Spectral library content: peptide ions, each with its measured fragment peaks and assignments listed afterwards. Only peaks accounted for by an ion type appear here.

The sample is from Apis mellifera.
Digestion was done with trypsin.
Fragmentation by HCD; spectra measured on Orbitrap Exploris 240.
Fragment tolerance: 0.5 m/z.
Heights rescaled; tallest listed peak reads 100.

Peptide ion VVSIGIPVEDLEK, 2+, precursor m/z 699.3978
```text
(129.23,14) = y1-H2O
(147.19,17) = y1
(171.20,79) = a2
(199.24,51) = b2
(258.19,32) = a3
(268.26,37) = b3-H2O
(286.27,25) = b3
(371.32,16) = a4 or y3-H2O
(504.33,15) = y4
(633.39,13) = y5
(829.52,100) = y7
(830.51,37) = y7 iso1
(999.61,20) = y9
```
Match probability: 99%

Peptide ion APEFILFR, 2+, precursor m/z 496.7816
```text
(120.16,100) = imm. F
(141.19,91) = a2
(169.18,87) = b2
(175.22,88) = y1
(298.24,30) = b3
(305.17,29) = y2-NH3
(322.26,33) = y2
(435.29,51) = y3
(548.39,45) = y4
(695.50,66) = y5
(824.55,36) = y6
```
Match probability: 99%

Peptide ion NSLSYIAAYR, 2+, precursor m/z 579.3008
```text
(136.15,100) = imm. Y
(157.16,41) = y1-H2O
(174.17,38) = a2
(175.18,68) = y1
(185.17,36) = b2-NH3
(297.22,28) = b3-H2O or y5^2
(315.21,38) = b3
(480.30,29) = y4
(593.34,34) = y5
```
Match probability: 95%

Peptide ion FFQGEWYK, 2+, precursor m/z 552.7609
```text
(129.22,24) = y1-H2O
(136.13,37) = imm. Y
(147.17,32) = y1
(159.18,63) = imm. W
(267.16,100) = a2
(295.24,13) = b2
(310.21,49) = y2
(496.26,28) = y3
(682.38,39) = y5
(793.42,44) = y6-NH3
(794.42,13) = y6-NH3 iso1
(810.43,22) = y6
```
Match probability: 99%

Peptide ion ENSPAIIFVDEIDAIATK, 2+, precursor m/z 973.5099
```text
(226.17,63) = b2-H2O
(244.09,39) = b2
(248.23,54) = y2
(313.21,53) = b3-H2O
(319.27,100) = y3
(331.18,42) = b3
(410.22,68) = b4-H2O
(432.24,44) = y4
(481.28,52) = b5-H2O
(499.30,49) = b5
(503.35,77) = y5
(975.59,60) = y9
(1221.79,87) = y11
(1222.64,66) = y11 iso1
(1334.84,56) = y12
```
Match probability: 99%